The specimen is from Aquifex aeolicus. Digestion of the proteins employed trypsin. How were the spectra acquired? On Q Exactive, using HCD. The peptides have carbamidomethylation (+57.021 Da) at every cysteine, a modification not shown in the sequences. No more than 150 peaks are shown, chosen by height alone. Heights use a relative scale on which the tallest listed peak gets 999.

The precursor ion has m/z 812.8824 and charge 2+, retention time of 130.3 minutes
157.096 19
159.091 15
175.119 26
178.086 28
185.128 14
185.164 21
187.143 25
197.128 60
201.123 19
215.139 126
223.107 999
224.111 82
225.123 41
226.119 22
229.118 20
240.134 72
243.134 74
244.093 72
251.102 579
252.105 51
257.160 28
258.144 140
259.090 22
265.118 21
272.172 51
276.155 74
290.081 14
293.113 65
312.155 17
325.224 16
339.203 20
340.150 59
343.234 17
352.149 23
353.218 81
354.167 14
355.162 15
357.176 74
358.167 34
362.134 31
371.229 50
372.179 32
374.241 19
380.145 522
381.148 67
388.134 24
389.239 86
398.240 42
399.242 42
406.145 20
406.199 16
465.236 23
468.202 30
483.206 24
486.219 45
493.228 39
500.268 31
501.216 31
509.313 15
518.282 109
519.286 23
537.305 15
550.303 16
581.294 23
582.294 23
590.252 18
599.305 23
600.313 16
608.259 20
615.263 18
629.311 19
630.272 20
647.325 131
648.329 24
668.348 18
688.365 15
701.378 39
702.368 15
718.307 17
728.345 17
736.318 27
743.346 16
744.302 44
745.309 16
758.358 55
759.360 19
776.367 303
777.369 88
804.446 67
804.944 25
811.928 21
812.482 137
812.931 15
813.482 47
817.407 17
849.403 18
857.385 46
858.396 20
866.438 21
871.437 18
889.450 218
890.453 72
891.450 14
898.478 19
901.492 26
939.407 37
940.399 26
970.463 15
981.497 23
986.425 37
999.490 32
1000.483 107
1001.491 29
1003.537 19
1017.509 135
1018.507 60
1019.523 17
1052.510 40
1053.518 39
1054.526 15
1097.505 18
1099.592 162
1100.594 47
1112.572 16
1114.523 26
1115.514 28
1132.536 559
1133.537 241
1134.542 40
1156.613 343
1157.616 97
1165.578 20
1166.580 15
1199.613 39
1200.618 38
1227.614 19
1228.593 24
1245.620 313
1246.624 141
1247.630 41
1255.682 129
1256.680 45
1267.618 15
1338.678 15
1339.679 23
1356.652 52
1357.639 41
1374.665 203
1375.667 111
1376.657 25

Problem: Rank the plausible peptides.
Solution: SYEIDQIEEELEK (99%)

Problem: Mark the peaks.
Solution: 201.123 (int ID-CO), 215.139 (int EI-CO), 223.107 (a(2)), 224.111 (a(2) isotope), 225.123 (int EI-H2O), 229.118 (int ID), 243.134 (int EI), 244.093 (int DQ), 251.102 (b(2)), 252.105 (b(2) isotope), 258.144 (y(2)-H2O), 259.090 (int EE), 265.118 (int YE-CO), 276.155 (y(2)), 293.113 (int YE), 352.149 (a(3)), 354.167 (int IEE-H2O), 357.176 (int IDQ), 362.134 (b(3)-H2O), 371.229 (y(3)-H2O), 372.179 (int IEE), 380.145 (b(3)), 381.148 (b(3) isotope), 388.134 (int EEE), 389.239 (y(3)), 406.199 (int YEI), 465.236 (a(4)), 486.219 (int EIDQ), 493.228 (b(4)), 500.268 (y(4)-H2O), 501.216 (int IEEE), 518.282 (y(4)), 519.286 (y(4) isotope), 608.259 (b(5)), 629.311 (y(5)-H2O), 647.325 (y(5)), 648.329 (y(5) isotope), 718.307 (b(6)-H2O), 736.318 (b(6)), 758.358 (y(6)-H2O), 759.360 (y(6)-H2O isotope), 776.367 (y(6)), 777.369 (y(6) isotope), 849.403 (b(7)), 871.437 (y(7)-H2O), 889.450 (y(7)), 890.453 (y(7) isotope), 891.450 (y(7) 2nd isotope), 999.490 (y(8)-H2O), 1000.483 (y(8)-NH3), 1001.491 (y(8)-NH3 isotope), 1017.509 (y(8)), 1018.507 (y(8) isotope), 1114.523 (y(9)-H2O), 1115.514 (y(9)-NH3), 1132.536 (y(9)), 1133.537 (y(9) isotope), 1134.542 (y(9) 2nd isotope), 1227.614 (y(10)-H2O), 1228.593 (y(10)-NH3), 1245.620 (y(10)), 1246.624 (y(10) isotope), 1247.630 (y(10) 2nd isotope), 1356.652 (y(11)-H2O), 1374.665 (y(11)), 1375.667 (y(11) isotope)
Likely interfering peptide: GVTIVGPTSLGCIVPR/2 at m/z 813.45, with 157.096 (b(2)), 175.119 (y(1)), 272.172 (y(2)), 701.378 (y(6)), 901.492 (y(8)), 1099.592 (y(10)), 1156.613 (y(11)), 1255.682 (y(12))